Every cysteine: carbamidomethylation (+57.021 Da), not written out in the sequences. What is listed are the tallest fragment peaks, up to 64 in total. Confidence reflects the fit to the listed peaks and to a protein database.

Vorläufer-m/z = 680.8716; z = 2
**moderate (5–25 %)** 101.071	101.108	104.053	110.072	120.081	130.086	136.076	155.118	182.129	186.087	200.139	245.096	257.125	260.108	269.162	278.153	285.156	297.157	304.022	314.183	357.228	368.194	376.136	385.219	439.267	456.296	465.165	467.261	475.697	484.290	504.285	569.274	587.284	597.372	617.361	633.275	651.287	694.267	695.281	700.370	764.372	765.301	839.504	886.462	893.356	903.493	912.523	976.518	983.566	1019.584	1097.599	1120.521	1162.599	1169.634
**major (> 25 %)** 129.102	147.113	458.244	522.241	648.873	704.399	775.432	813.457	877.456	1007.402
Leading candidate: KANAVLLEPM(ox)MK - highly likely or KANAVLLEPMM(ox)K - less likely
Localization is not certain.
Modifications: oxidation on M10
Molecular formula: C59H105N15O17S2
Error: +2.4 ppm
Protein: Elongation factor G (fusA, A0AAI8MNR2)
Residues: 595-606
Protein's organism: Helicobacter cinaedi
Fragment assignments (top candidate): [(147.113, "y1"), (278.153, "y2"), (522.241, "y4"), (651.287, "y5"), (764.372, "y6"), (877.456, "y7"), (976.518, "y8"), (200.139, "b2"), (314.183, "b3"), (385.219, "b4"), (484.290, "b5"), (597.372, "b6"), (839.504, "b8"), (129.102, "y1-18"), (130.086, "y1-17"), (458.244, "y4-64"), (587.284, "y5-64"), (633.275, "y5-18"), (700.370, "y6-64"), (813.457, "y7-64"), (912.523, "y8-64"), (983.566, "y9-64"), (1097.599, "y10-64"), (182.129, "b2-18"), (297.157, "b3-17"), (368.194, "b4-17"), (467.261, "b5-17"), (1019.584, "b10-64"), (101.108, "a1"), (357.228, "a4"), (456.296, "a5"), (648.873, "precursor-64^2"), (257.125, "internal ANA"), (285.156, "internal NAV"), (376.136, "internal PM(ox)M"), (104.053, "immonium M")]

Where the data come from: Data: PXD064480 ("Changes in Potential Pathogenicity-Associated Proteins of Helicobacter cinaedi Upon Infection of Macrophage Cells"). The sample was taken from Helicobacter cinaedi CCUG 18818 = ATCC BAA-847. Sample conditions: strain: ATCC BAA-847. enzyme=trypsin. Run on Q Exactive HF.